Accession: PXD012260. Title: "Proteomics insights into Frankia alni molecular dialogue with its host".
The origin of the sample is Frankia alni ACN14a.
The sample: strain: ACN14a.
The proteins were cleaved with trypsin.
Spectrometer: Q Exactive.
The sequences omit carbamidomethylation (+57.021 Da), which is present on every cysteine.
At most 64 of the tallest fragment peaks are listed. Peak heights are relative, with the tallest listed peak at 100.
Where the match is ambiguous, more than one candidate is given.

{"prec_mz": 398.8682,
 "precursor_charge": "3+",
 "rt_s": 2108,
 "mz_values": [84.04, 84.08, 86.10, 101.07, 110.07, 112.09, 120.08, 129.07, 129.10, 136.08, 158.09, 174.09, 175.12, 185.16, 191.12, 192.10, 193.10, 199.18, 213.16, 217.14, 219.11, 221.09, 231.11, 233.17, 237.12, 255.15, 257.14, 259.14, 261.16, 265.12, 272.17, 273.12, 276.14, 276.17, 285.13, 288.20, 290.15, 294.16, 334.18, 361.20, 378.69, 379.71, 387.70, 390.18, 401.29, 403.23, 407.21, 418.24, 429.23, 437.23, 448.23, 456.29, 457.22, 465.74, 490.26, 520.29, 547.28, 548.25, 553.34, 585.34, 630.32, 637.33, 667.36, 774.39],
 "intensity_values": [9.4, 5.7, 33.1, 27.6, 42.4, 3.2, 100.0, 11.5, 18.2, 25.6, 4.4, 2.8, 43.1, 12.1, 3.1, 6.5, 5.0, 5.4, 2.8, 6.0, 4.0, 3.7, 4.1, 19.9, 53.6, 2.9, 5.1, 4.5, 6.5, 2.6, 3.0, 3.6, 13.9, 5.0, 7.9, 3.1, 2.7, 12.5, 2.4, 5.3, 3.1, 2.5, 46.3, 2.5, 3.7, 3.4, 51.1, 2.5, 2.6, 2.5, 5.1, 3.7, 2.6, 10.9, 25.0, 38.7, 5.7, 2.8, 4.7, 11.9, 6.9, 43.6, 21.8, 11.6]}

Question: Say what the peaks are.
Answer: L/I immonium = 86.10 | H immonium = 110.07 | R-NH3 immonium = 112.09 | F immonium = 120.08 | Y immonium = 136.08 | y_1-NH3 = 158.09 | y_1 = 175.12 | int(YG-CO) = 193.10 | int(YG) = 221.09 | a_2 = 237.12 | int(HF-CO) = 257.14 | b_2 = 265.12 | y_2-NH3 = 273.12 | int(HF) = 285.13 | y_2 = 290.15 | int(GVH) = 294.16 | y_6-H2O²⁺ = 378.69 | y_6²⁺ = 387.70 | y_3 = 403.23 | y_7²⁺ = 437.23 | int(YGVH) = 457.22 | y_8²⁺ = 465.74 | y_4 = 490.26 | y_9²⁺ = 547.28 | y_5 = 637.33 | y_6 = 774.39

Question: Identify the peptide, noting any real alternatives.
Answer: TYGVHFSIDR
Probability correct: 0.99
Could also be: none

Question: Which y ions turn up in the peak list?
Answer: y1, y2, y3, y4, y5, y6, y7, y8 and y9.

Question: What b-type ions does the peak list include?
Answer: b2.

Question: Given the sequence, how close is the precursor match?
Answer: Expected m/z 398.8683; deviation -0.1 ppm.

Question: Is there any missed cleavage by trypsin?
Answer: Missed sites: 0.